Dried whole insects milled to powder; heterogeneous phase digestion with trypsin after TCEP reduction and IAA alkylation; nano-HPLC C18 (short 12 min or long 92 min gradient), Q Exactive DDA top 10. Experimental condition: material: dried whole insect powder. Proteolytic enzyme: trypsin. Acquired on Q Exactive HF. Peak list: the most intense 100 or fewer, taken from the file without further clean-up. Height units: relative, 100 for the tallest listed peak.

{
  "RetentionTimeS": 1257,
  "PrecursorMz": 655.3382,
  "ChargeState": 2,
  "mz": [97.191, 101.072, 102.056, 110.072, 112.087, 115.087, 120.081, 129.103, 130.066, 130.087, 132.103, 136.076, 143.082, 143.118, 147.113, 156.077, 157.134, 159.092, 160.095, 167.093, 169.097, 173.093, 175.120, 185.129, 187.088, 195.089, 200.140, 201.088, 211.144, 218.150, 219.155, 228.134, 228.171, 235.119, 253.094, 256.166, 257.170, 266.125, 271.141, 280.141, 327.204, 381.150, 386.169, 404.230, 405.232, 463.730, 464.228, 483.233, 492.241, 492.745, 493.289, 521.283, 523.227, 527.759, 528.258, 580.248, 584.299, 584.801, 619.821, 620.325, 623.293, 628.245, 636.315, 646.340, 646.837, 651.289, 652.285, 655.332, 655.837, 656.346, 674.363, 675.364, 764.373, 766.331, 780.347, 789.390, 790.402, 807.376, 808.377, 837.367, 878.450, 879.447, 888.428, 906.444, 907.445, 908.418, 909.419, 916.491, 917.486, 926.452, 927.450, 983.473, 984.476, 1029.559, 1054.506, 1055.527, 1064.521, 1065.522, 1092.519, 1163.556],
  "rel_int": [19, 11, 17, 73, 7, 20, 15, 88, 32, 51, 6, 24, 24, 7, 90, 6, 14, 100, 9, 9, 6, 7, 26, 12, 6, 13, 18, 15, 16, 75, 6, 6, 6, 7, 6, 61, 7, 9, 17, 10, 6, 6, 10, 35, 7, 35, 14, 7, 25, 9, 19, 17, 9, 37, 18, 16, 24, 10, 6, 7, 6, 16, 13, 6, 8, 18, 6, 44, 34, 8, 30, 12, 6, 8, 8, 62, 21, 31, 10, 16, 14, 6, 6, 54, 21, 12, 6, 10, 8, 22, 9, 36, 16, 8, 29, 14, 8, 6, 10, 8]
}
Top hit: AAIAGHDGNVWAK 0.99
Elemental formula: C58H88N18O17
Calculated monoisotopic mass: 1308.6575 Da
Error: +3.3 ppm
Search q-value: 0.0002
Protein match: Eukaryotic initiation factor 4A (GEV33_013631, A0A8J6H6T5)
Observed mass: 1308.662 Da
Residues whose order the peaks leave open: G8-N9
Marked peaks: 110.072 -> H immonium; 115.087 -> a2+; 129.103 -> y1-H2O+; 130.087 -> y1-NH3+; 143.082 -> b2+; 147.113 -> y1+; 157.134 -> int(AI-CO); 159.092 -> W immonium; 160.095 -> W immonium iso1; 167.093 -> int(GH-CO); 185.129 -> int(AI); 195.089 -> int(GH); 200.140 -> y2-H2O+; 218.150 -> y2+; 219.155 -> y2+ iso1; 228.171 -> a3+; 253.094 -> int(HD); 256.166 -> b3+; 257.170 -> b3+ iso1; 266.125 -> int(AGH); 271.141 -> int(GNV); 327.204 -> b4+; 381.150 -> int(AGHD); 386.169 -> int(DGNV); 404.230 -> y3+; 405.232 -> y3+ iso1; 463.730 -> y8++; 464.228 -> y8++ iso1; 483.233 -> y9-H2O++; 492.241 -> y9++; 492.745 -> y9++ iso1; 493.289 -> a6+; 521.283 -> b6+; 527.759 -> y10++; 528.258 -> y10++ iso1; 584.299 -> y11++; 584.801 -> y11++ iso1; 619.821 -> y12++; 620.325 -> y12++ iso1; 636.315 -> b7+; 646.340 -> precursor-H2O++; 646.837 -> precursor-H2O++ iso1; 674.363 -> y6+; 675.364 -> y6+ iso1; 789.390 -> y7+; 807.376 -> b9+; 808.377 -> b9+ iso1; 878.450 -> a10+; 879.447 -> a10+ iso1; 888.428 -> b10-H2O+; 906.444 -> b10+; 907.445 -> b10+ iso1; 926.452 -> y8+; 927.450 -> y8+ iso1; 983.473 -> y9+; 984.476 -> y9+ iso1; 1054.506 -> y10+; 1092.519 -> b11+; 1163.556 -> b12+